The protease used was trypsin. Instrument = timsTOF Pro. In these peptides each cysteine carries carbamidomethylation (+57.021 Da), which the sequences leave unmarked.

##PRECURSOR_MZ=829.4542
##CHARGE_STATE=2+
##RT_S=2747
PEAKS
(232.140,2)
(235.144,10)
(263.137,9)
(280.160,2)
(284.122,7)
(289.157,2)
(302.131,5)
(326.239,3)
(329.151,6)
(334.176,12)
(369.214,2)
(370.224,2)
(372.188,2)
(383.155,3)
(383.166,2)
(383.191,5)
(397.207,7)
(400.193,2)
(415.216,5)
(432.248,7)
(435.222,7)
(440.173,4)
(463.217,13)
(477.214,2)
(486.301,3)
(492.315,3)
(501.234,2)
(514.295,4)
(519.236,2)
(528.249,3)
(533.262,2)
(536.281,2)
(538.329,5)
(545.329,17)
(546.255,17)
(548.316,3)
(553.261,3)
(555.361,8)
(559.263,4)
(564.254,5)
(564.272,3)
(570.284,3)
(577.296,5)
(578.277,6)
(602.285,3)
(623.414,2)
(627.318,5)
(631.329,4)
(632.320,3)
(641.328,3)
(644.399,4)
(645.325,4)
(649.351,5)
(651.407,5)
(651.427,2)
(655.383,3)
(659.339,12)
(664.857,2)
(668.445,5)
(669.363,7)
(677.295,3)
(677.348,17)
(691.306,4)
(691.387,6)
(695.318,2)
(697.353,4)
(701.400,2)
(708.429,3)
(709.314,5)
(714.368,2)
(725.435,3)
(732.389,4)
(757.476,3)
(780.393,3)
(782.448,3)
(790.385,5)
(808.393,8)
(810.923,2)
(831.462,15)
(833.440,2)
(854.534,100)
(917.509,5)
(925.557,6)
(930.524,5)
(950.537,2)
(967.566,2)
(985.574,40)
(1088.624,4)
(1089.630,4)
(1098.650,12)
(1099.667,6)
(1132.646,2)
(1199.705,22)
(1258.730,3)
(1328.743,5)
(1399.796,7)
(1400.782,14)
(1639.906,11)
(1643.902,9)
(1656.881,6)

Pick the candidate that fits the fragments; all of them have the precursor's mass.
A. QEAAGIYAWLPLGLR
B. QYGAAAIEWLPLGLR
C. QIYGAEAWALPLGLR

A = QEAAGIYAWLPLGLR. Matching b and y ions: 9 for A, 4 for B and 4 for C.

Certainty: very strong, 99%
What each peak is: 555.361 -> y5, 668.445 -> y6, 854.534 -> y7, 925.557 -> y8, 1088.624 -> y9, 1258.730 -> y11, 1400.782 -> y13, 329.151 -> b3, 570.284 -> b6, 538.329 -> y5-NH3, 651.427 -> y6-NH3, 383.155 -> b4-NH3, 440.173 -> b5-NH3, 553.261 -> b6-NH3, 334.176 -> internal GIY, 1089.630 -> y9 13C